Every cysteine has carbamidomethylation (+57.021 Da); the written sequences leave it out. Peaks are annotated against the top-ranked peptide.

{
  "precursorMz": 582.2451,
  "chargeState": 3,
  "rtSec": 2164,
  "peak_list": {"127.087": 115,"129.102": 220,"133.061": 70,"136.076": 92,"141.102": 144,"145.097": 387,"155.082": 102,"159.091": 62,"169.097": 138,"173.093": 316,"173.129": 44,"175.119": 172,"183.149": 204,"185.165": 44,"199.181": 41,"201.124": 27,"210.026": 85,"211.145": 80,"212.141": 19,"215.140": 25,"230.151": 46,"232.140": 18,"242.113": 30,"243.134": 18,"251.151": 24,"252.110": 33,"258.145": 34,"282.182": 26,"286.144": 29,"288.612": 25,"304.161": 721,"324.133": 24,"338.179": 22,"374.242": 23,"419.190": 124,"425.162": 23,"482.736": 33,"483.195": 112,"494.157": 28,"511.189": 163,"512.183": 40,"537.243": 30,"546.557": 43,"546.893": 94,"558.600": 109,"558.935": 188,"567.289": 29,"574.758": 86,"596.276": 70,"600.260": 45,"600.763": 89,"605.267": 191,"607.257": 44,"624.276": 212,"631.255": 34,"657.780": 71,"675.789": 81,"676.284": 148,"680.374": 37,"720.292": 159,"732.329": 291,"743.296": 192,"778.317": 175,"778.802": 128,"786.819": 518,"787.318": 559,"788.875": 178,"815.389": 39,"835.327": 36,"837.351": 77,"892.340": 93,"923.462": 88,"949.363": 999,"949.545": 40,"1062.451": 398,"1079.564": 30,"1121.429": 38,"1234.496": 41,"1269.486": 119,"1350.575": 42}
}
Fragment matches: y1 +R = 175.12; y2 +E = 304.16; y3 +D = 419.19; y4 +W = 605.27; y5 +D = 720.29; y6 +D = 835.33; y7 +G = 892.34; y8 +G = 949.36; y9 +L = 1062.45; y10^2 +H = 600.26; y13^2 +GDN = 743.30; y14^2 +S = 786.82; y15^2 +T = 837.35; b2 +AT = 173.09; y14-NH3^2 = 778.32; b2-H2O = 155.08; b3-H2O = 242.11; a2 = 145.10; HL internal = 251.15; NH internal = 252.11; immonium W = 159.09; y14^2 isotope = 787.32
Interpretation: ATSGDNHLGGDDWDER
Estimated probability: 99%
Other candidates: n/a
Mods: none | Molecular formula: C70H101N23O30 | Theoretical neutral mass: 1743.7085 Da | Intensity explained: 55% | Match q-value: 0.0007 | Order not fixed by the main ion series: G4-N6

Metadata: The protease used was trypsin. The instrument was Q Exactive, and the fragmentation method was HCD.